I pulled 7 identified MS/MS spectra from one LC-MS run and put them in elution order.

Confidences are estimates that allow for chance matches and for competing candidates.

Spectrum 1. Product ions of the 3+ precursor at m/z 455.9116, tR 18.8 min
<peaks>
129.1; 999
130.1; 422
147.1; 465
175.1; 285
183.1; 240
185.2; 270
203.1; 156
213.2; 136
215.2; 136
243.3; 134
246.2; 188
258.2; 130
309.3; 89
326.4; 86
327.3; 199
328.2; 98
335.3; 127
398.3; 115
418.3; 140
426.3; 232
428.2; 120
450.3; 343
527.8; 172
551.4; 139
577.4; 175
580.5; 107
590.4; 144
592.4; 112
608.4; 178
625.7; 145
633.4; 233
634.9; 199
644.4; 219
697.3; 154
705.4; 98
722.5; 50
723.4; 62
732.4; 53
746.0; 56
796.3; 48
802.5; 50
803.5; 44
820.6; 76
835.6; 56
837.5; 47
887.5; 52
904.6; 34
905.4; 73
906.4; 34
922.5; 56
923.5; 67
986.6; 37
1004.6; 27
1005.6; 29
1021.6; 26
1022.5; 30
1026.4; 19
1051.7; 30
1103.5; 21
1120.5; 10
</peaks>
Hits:
1) KVVVCDNGTGFVK 0.90
Taxon: Homo sapiens
Fragment assignments:
<peaks>
129.1; 999 [y1-H2O]
130.1; 422 [n/a]
147.1; 465 [y1]
175.1; 285 [n/a]
183.1; 240 [n/a]
185.2; 270 [n/a]
203.1; 156 [n/a]
213.2; 136 [n/a]
215.2; 136 [n/a]
243.3; 134 [n/a]
246.2; 188 [y2]
258.2; 130 [n/a]
309.3; 89 [b3-H2O]
326.4; 86 [n/a]
327.3; 199 [b3]
328.2; 98 [n/a]
335.3; 127 [n/a]
398.3; 115 [a4]
418.3; 140 [n/a]
426.3; 232 [b4]
428.2; 120 [n/a]
450.3; 343 [y4]
527.8; 172 [n/a]
551.4; 139 [y5]
577.4; 175 [n/a]
580.5; 107 [n/a]
590.4; 144 [y6-H2O]
592.4; 112 [n/a]
608.4; 178 [y6]
625.7; 145 [n/a]
633.4; 233 [n/a]
634.9; 199 [n/a]
644.4; 219 [b6]
697.3; 154 [n/a]
705.4; 98 [y7-NH3]
722.5; 50 [y7]
723.4; 62 [n/a]
732.4; 53 [n/a]
746.0; 56 [n/a]
796.3; 48 [n/a]
802.5; 50 [n/a]
803.5; 44 [n/a]
820.6; 76 [n/a]
835.6; 56 [n/a]
837.5; 47 [y8]
887.5; 52 [n/a]
904.6; 34 [n/a]
905.4; 73 [n/a]
906.4; 34 [n/a]
922.5; 56 [y9-H2O]
923.5; 67 [y9-NH3]
986.6; 37 [n/a]
1004.6; 27 [n/a]
1005.6; 29 [n/a]
1021.6; 26 [y10-H2O]
1022.5; 30 [y10-NH3]
1026.4; 19 [n/a]
1051.7; 30 [n/a]
1103.5; 21 [b11-NH3]
1120.5; 10 [b11]
</peaks>

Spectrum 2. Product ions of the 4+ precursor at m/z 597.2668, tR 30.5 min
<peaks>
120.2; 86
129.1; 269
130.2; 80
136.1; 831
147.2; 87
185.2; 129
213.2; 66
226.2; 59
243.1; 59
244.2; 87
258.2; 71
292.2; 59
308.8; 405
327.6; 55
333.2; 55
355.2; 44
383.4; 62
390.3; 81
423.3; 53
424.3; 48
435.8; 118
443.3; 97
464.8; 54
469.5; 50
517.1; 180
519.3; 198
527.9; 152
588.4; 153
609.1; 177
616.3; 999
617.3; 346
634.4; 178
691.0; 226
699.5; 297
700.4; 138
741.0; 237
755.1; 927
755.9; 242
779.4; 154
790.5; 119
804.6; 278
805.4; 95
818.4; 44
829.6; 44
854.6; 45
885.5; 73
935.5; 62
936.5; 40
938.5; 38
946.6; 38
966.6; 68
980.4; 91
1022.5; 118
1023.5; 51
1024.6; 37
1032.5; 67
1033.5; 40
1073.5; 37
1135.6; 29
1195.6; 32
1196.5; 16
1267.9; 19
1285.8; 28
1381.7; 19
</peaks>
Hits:
1) TREEECHFYAGGQVYPGEASR 0.90
Taxon: Homo sapiens
Fragment assignments:
<peaks>
120.2; 86 [immonium F]
129.1; 269 [n/a]
130.2; 80 [n/a]
136.1; 831 [immonium Y]
147.2; 87 [n/a]
185.2; 129 [n/a]
213.2; 66 [n/a]
226.2; 59 [n/a]
243.1; 59 [n/a]
244.2; 87 [y2-H2O]
258.2; 71 [b2]
292.2; 59 [n/a]
308.8; 405 [y6++]
327.6; 55 [n/a]
333.2; 55 [y3]
355.2; 44 [n/a]
383.4; 62 [n/a]
390.3; 81 [y7++]
423.3; 53 [n/a]
424.3; 48 [n/a]
435.8; 118 [n/a]
443.3; 97 [b7++]
464.8; 54 [n/a]
469.5; 50 [n/a]
517.1; 180 [b8++]
519.3; 198 [y5]
527.9; 152 [n/a]
588.4; 153 [n/a]
609.1; 177 [n/a]
616.3; 999 [y6]
617.3; 346 [y6 M+1]
634.4; 178 [n/a]
691.0; 226 [b12++]
699.5; 297 [n/a]
700.4; 138 [n/a]
741.0; 237 [n/a]
755.1; 927 [b13++]
755.9; 242 [n/a]
779.4; 154 [y7]
790.5; 119 [n/a]
804.6; 278 [b14++]
805.4; 95 [n/a]
818.4; 44 [n/a]
829.6; 44 [n/a]
854.6; 45 [n/a]
885.5; 73 [b7]
935.5; 62 [n/a]
936.5; 40 [n/a]
938.5; 38 [n/a]
946.6; 38 [n/a]
966.6; 68 [n/a]
980.4; 91 [n/a]
1022.5; 118 [n/a]
1023.5; 51 [n/a]
1024.6; 37 [n/a]
1032.5; 67 [b8]
1033.5; 40 [b8 M+1]
1073.5; 37 [n/a]
1135.6; 29 [n/a]
1195.6; 32 [b9]
1196.5; 16 [b9 M+1]
1267.9; 19 [n/a]
1285.8; 28 [n/a]
1381.7; 19 [n/a]
</peaks>

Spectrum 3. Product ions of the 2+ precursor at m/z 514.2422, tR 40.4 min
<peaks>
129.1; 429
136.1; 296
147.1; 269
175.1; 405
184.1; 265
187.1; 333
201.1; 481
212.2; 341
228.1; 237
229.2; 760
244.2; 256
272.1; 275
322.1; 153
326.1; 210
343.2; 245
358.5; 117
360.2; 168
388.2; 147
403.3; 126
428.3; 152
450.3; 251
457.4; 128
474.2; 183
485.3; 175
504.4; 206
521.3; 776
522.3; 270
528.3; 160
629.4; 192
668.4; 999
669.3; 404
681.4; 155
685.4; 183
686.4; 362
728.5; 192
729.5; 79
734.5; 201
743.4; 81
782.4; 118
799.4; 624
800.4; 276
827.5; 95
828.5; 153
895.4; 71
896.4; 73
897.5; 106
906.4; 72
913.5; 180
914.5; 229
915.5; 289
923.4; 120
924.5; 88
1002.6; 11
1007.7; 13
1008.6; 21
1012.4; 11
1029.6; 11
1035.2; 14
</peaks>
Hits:
1) NNMFAQFR 0.99
Error: -0.7 ppm
Taxon: Homo sapiens
Order taken from the database: none
Fragment assignments:
<peaks>
129.1; 429 [n/a]
136.1; 296 [n/a]
147.1; 269 [n/a]
175.1; 405 [y1]
184.1; 265 [n/a]
187.1; 333 [n/a]
201.1; 481 [a2]
212.2; 341 [b2-NH3]
228.1; 237 [n/a]
229.2; 760 [b2]
244.2; 256 [n/a]
272.1; 275 [n/a]
322.1; 153 [y2]
326.1; 210 [n/a]
343.2; 245 [b3-NH3]
358.5; 117 [n/a]
360.2; 168 [b3]
388.2; 147 [n/a]
403.3; 126 [n/a]
428.3; 152 [n/a]
450.3; 251 [y3]
457.4; 128 [y7++]
474.2; 183 [n/a]
485.3; 175 [n/a]
504.4; 206 [n/a]
521.3; 776 [y4]
522.3; 270 [y4 M+1]
528.3; 160 [n/a]
629.4; 192 [n/a]
668.4; 999 [y5]
669.3; 404 [y5 M+1]
681.4; 155 [n/a]
685.4; 183 [n/a]
686.4; 362 [n/a]
728.5; 192 [n/a]
729.5; 79 [n/a]
734.5; 201 [n/a]
743.4; 81 [n/a]
782.4; 118 [y6-NH3]
799.4; 624 [y6]
800.4; 276 [y6 M+1]
827.5; 95 [n/a]
828.5; 153 [n/a]
895.4; 71 [y7-H2O]
896.4; 73 [y7-NH3]
897.5; 106 [n/a]
906.4; 72 [n/a]
913.5; 180 [y7]
914.5; 229 [n/a]
915.5; 289 [n/a]
923.4; 120 [n/a]
924.5; 88 [n/a]
1002.6; 11 [n/a]
1007.7; 13 [n/a]
1008.6; 21 [n/a]
1012.4; 11 [n/a]
1029.6; 11 [n/a]
1035.2; 14 [n/a]
</peaks>

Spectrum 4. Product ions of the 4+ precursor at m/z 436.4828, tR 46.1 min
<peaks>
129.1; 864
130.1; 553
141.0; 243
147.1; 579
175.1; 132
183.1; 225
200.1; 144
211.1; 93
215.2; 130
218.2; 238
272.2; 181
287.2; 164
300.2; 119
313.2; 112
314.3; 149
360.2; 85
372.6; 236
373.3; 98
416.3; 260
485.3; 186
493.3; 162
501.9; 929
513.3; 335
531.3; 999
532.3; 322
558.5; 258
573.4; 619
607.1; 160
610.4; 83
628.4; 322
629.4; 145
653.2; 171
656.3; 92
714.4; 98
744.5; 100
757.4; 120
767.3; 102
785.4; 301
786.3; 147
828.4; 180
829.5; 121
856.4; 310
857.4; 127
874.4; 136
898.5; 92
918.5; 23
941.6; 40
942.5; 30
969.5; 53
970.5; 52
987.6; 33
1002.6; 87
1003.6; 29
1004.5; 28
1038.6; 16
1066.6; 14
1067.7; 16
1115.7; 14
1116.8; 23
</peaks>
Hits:
1) KALCDPLEEVREAAAK 0.90
Taxon: Homo sapiens
Fragment assignments:
<peaks>
129.1; 864 [y1-H2O]
130.1; 553 [n/a]
141.0; 243 [n/a]
147.1; 579 [y1]
175.1; 132 [n/a]
183.1; 225 [b2-NH3]
200.1; 144 [b2]
211.1; 93 [n/a]
215.2; 130 [n/a]
218.2; 238 [y2]
272.2; 181 [y3-NH3]
287.2; 164 [n/a]
300.2; 119 [n/a]
313.2; 112 [b3]
314.3; 149 [n/a]
360.2; 85 [y4]
372.6; 236 [n/a]
373.3; 98 [n/a]
416.3; 260 [b4]
485.3; 186 [n/a]
493.3; 162 [n/a]
501.9; 929 [y9++]
513.3; 335 [b5-H2O]
531.3; 999 [b5]
532.3; 322 [b5 M+1]
558.5; 258 [y10++]
573.4; 619 [n/a]
607.1; 160 [y11++]
610.4; 83 [b6-H2O]
628.4; 322 [b6]
629.4; 145 [b6 M+1]
653.2; 171 [n/a]
656.3; 92 [n/a]
714.4; 98 [n/a]
744.5; 100 [y7]
757.4; 120 [n/a]
767.3; 102 [n/a]
785.4; 301 [n/a]
786.3; 147 [n/a]
828.4; 180 [n/a]
829.5; 121 [n/a]
856.4; 310 [y8-NH3]
857.4; 127 [y8-NH3 M+1]
874.4; 136 [n/a]
898.5; 92 [n/a]
918.5; 23 [n/a]
941.6; 40 [n/a]
942.5; 30 [n/a]
969.5; 53 [n/a]
970.5; 52 [n/a]
987.6; 33 [n/a]
1002.6; 87 [y9]
1003.6; 29 [y9 M+1]
1004.5; 28 [n/a]
1038.6; 16 [n/a]
1066.6; 14 [n/a]
1067.7; 16 [n/a]
1115.7; 14 [y10]
1116.8; 23 [n/a]
</peaks>

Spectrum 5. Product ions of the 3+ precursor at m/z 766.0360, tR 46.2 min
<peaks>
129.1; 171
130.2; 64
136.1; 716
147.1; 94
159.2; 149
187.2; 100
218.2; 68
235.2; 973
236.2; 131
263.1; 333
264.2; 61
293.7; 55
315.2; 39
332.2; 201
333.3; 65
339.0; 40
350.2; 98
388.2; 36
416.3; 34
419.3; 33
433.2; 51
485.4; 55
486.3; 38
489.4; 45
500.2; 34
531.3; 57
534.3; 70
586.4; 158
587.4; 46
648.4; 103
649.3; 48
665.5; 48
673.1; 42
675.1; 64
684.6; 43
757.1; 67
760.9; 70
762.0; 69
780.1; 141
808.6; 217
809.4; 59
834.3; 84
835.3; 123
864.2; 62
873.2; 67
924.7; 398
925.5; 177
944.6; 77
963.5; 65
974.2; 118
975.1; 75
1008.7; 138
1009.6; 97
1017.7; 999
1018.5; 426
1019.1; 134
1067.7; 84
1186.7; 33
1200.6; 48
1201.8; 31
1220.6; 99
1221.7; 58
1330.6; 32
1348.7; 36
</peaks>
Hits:
1) YVSVCEGPLKEQEWNTTNAK 0.90
Taxon: Homo sapiens
Fragment assignments:
<peaks>
129.1; 171 [y1-H2O]
130.2; 64 [n/a]
136.1; 716 [immonium Y]
147.1; 94 [y1]
159.2; 149 [immonium W]
187.2; 100 [n/a]
218.2; 68 [y2]
235.2; 973 [a2]
236.2; 131 [n/a]
263.1; 333 [b2]
264.2; 61 [n/a]
293.7; 55 [n/a]
315.2; 39 [y3-NH3]
332.2; 201 [y3]
333.3; 65 [n/a]
339.0; 40 [n/a]
350.2; 98 [b3]
388.2; 36 [n/a]
416.3; 34 [y4-NH3]
419.3; 33 [n/a]
433.2; 51 [y4]
485.4; 55 [n/a]
486.3; 38 [n/a]
489.4; 45 [n/a]
500.2; 34 [n/a]
531.3; 57 [n/a]
534.3; 70 [n/a]
586.4; 158 [n/a]
587.4; 46 [n/a]
648.4; 103 [y6]
649.3; 48 [y6 M+1]
665.5; 48 [n/a]
673.1; 42 [n/a]
675.1; 64 [n/a]
684.6; 43 [n/a]
757.1; 67 [n/a]
760.9; 70 [n/a]
762.0; 69 [n/a]
780.1; 141 [y13++]
808.6; 217 [y14++]
809.4; 59 [n/a]
834.3; 84 [y7]
835.3; 123 [b8]
864.2; 62 [n/a]
873.2; 67 [n/a]
924.7; 398 [y16++]
925.5; 177 [n/a]
944.6; 77 [n/a]
963.5; 65 [y8]
974.2; 118 [y17++ or b17-H2O++]
975.1; 75 [n/a]
1008.7; 138 [y18-H2O++]
1009.6; 97 [n/a]
1017.7; 999 [y18++]
1018.5; 426 [n/a]
1019.1; 134 [n/a]
1067.7; 84 [n/a]
1186.7; 33 [n/a]
1200.6; 48 [n/a]
1201.8; 31 [n/a]
1220.6; 99 [y10]
1221.7; 58 [y10 M+1]
1330.6; 32 [y11-H2O]
1348.7; 36 [y11]
</peaks>

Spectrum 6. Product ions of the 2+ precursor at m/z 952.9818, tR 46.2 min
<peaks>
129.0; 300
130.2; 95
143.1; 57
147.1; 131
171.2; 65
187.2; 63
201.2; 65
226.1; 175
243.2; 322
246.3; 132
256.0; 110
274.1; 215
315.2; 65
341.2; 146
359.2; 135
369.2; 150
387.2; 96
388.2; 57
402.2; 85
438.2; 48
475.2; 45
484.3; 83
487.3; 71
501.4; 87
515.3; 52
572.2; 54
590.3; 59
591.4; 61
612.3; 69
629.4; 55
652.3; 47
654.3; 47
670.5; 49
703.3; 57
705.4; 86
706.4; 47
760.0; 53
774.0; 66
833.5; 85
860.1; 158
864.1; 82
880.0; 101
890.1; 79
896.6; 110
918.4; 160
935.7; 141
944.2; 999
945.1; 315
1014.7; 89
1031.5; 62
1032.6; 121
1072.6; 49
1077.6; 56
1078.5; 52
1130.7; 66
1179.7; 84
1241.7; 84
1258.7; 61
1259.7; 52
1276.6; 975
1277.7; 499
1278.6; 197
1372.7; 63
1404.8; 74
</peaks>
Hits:
1) ADSINKPFAQQCQDLVK 0.90
Taxon: Homo sapiens
Fragment assignments:
<peaks>
129.0; 300 [y1-H2O]
130.2; 95 [n/a]
143.1; 57 [n/a]
147.1; 131 [y1]
171.2; 65 [n/a]
187.2; 63 [b2]
201.2; 65 [n/a]
226.1; 175 [n/a]
243.2; 322 [n/a]
246.3; 132 [y2]
256.0; 110 [b3-H2O]
274.1; 215 [b3]
315.2; 65 [n/a]
341.2; 146 [y3-H2O]
359.2; 135 [y3 or a4]
369.2; 150 [b4-H2O]
387.2; 96 [b4]
388.2; 57 [n/a]
402.2; 85 [n/a]
438.2; 48 [n/a]
475.2; 45 [n/a]
484.3; 83 [b5-NH3]
487.3; 71 [n/a]
501.4; 87 [b5]
515.3; 52 [n/a]
572.2; 54 [n/a]
590.3; 59 [y10++]
591.4; 61 [n/a]
612.3; 69 [b6-NH3]
629.4; 55 [b6]
652.3; 47 [b12++]
654.3; 47 [n/a]
670.5; 49 [n/a]
703.3; 57 [n/a]
705.4; 86 [y6]
706.4; 47 [y6 M+1]
760.0; 53 [y13++]
774.0; 66 [n/a]
833.5; 85 [y7]
860.1; 158 [y15++]
864.1; 82 [n/a]
880.0; 101 [b16++]
890.1; 79 [n/a]
896.6; 110 [n/a]
918.4; 160 [n/a]
935.7; 141 [n/a]
944.2; 999 [p-H2O++]
945.1; 315 [n/a]
1014.7; 89 [n/a]
1031.5; 62 [n/a]
1032.6; 121 [y9]
1072.6; 49 [b10]
1077.6; 56 [n/a]
1078.5; 52 [n/a]
1130.7; 66 [n/a]
1179.7; 84 [y10]
1241.7; 84 [n/a]
1258.7; 61 [y11-H2O]
1259.7; 52 [y11-H2O M+1]
1276.6; 975 [y11]
1277.7; 499 [y11 M+1]
1278.6; 197 [n/a]
1372.7; 63 [n/a]
1404.8; 74 [y12]
</peaks>

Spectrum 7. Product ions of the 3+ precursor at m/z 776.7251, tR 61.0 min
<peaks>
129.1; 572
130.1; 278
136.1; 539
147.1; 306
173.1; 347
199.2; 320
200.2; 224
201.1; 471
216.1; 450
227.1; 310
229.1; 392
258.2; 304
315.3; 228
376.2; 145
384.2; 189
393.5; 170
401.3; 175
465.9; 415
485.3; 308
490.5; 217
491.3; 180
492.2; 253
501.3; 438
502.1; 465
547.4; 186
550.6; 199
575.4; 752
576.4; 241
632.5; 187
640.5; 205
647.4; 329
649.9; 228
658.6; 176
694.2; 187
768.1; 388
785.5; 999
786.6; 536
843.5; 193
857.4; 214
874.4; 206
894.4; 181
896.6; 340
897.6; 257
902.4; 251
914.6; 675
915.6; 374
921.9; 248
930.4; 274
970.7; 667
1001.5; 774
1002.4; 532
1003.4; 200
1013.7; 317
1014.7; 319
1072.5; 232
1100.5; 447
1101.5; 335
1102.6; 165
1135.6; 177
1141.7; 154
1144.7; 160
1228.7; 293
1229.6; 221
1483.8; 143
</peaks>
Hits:
1) AGVRQGCEEAVSQVEPLPSLMK 0.90
Taxon: Homo sapiens
Fragment assignments:
<peaks>
129.1; 572 [b2]
130.1; 278 [n/a]
136.1; 539 [n/a]
147.1; 306 [y1]
173.1; 347 [n/a]
199.2; 320 [n/a]
200.2; 224 [n/a]
201.1; 471 [n/a]
216.1; 450 [n/a]
227.1; 310 [n/a]
229.1; 392 [n/a]
258.2; 304 [n/a]
315.3; 228 [n/a]
376.2; 145 [n/a]
384.2; 189 [b4]
393.5; 170 [y7++]
401.3; 175 [b8++]
465.9; 415 [b9++]
485.3; 308 [n/a]
490.5; 217 [n/a]
491.3; 180 [n/a]
492.2; 253 [n/a]
501.3; 438 [b10++]
502.1; 465 [n/a]
547.4; 186 [n/a]
550.6; 199 [n/a]
575.4; 752 [y5]
576.4; 241 [y5 M+1]
632.5; 187 [n/a]
640.5; 205 [n/a]
647.4; 329 [n/a]
649.9; 228 [n/a]
658.6; 176 [b13++]
694.2; 187 [n/a]
768.1; 388 [n/a]
785.5; 999 [y7]
786.6; 536 [y7 M+1]
843.5; 193 [n/a]
857.4; 214 [n/a]
874.4; 206 [n/a]
894.4; 181 [n/a]
896.6; 340 [n/a]
897.6; 257 [n/a]
902.4; 251 [n/a]
914.6; 675 [y8]
915.6; 374 [y8 M+1]
921.9; 248 [n/a]
930.4; 274 [b9]
970.7; 667 [n/a]
1001.5; 774 [b10]
1002.4; 532 [b10 M+1]
1003.4; 200 [n/a]
1013.7; 317 [y9]
1014.7; 319 [n/a]
1072.5; 232 [n/a]
1100.5; 447 [y20++ or b11]
1101.5; 335 [n/a]
1102.6; 165 [n/a]
1135.6; 177 [n/a]
1141.7; 154 [y10]
1144.7; 160 [n/a]
1228.7; 293 [y11]
1229.6; 221 [y11 M+1]
1483.8; 143 [n/a]
</peaks>

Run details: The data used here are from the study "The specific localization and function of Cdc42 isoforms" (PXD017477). Organism: Homo sapiens. GFP-Trap pull-down from transfected HEK cell lysates, on-bead trypsin/LysC digestion, C18 StageTip desalting; nanoLC C18 50 cm, 100 min gradient, Orbitrap Fusion with HCD and ion-trap MS/MS; Sequest HT/Proteome Discoverer search results (.msf). Conditions of this sample: strain: HEK; material: cell lysate; extract: GFP-Trap immunoprecipitation, on-bead trypsin/LysC digest; time: 2 days after transfection. For digestion, trypsin was used. Spectra were acquired by HCD fragmentation; the instrument was Orbitrap Fusion. Fragment tolerance: 0.5 m/z.